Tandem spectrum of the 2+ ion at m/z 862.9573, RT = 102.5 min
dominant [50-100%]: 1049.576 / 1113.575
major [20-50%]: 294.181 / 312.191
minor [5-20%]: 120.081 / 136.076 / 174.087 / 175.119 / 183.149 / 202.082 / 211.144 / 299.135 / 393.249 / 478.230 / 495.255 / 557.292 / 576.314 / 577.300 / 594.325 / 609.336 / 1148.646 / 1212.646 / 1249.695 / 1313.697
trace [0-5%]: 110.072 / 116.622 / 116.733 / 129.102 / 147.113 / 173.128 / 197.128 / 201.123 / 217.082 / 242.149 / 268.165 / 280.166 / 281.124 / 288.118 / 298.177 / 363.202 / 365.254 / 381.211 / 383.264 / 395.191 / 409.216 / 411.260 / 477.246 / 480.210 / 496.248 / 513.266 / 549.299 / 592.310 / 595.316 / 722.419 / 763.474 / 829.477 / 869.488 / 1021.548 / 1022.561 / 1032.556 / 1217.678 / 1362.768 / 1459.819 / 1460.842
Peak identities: {"y1": 175.119, "y3": 409.216, "y5": 609.336, "y6": 722.419, "y7": 869.488, "y9": 1113.575, "y9^2": 557.292, "y10": 1212.646, "y11": 1313.697, "b2": 202.082, "b3": 299.135, "b5": 513.266, "y5-NH3": 592.310, "y9-CH4SO": 1049.576, "y10-CH4SO": 1148.646, "y11-CH4SO": 1249.695, "b3-H2O": 281.124, "b4-NH3": 395.191, "b5-H2O": 495.255, "b6-H2O": 594.325, "a2": 174.087, "SPL-H2O internal": 280.166, "PLT-H2O internal": 294.181, "SPL internal": 298.177, "PLT internal": 312.191, "PLTV internal": 411.260, "imm F": 120.081}
Proposed peptide: NSPLTVPM(ox)FLSLFSR (high)
Mods: oxidation on M8
Formula: C79H125N19O22S
Theoretical neutral mass: 1723.8967 Da
Precursor mass error: +1.9 ppm
Intensity explained: 67%
Bond coverage: 10 of 14
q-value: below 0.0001
Protein match: Myb-binding protein 1A (MYBBP1A, Q9BQG0)
Species: Homo sapiens
Measured neutral mass: 1723.900 Da
Stretches of unproven order: N1-S2, P7-M8, S11-L12, F13-S14

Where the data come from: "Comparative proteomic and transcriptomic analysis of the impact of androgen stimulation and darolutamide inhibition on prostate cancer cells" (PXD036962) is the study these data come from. The sample was taken from Homo sapiens. Recorded for this sample: strain: VCaP; material: prostate cancer cell line. enzyme=trypsin. Peptides were fragmented with HCD and the spectra were recorded on Q Exactive Plus.